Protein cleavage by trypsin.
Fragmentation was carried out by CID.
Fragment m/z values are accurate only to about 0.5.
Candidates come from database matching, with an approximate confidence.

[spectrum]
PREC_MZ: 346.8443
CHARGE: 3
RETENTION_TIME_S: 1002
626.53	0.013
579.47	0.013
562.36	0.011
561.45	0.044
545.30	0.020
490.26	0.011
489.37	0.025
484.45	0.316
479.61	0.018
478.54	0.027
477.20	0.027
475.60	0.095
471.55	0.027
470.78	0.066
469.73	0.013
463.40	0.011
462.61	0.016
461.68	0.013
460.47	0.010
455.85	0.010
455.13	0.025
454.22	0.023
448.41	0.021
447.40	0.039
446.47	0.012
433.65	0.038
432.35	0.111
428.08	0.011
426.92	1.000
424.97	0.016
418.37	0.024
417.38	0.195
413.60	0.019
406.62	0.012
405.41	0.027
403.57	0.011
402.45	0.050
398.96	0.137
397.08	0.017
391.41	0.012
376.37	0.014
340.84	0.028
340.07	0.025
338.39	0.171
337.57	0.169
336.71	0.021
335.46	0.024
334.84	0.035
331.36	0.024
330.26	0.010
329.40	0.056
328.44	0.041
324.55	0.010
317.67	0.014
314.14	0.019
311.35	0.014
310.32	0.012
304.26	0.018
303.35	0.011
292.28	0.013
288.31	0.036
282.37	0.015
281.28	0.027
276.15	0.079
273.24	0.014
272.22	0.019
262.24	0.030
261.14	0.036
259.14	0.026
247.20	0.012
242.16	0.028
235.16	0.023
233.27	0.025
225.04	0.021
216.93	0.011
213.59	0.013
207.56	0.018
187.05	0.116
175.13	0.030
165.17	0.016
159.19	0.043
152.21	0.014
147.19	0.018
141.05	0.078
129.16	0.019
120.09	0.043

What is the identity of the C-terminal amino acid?
R, that is, arginine.

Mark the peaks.
y1 +R 175.13
y5 561.45
y7++ +YK 426.92
y8++ +D 484.45
b2 +AD 187.05
a2 159.19
y8-H2O++ or y8-NH3++ 475.60
y5 13C 562.36

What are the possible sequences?
ADYKLGESR
Conf.: secure

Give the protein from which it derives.
Uncharacterized protein (A0A8W8MR14), residues 202 to 210 (other genes whose proteins hold it: 1).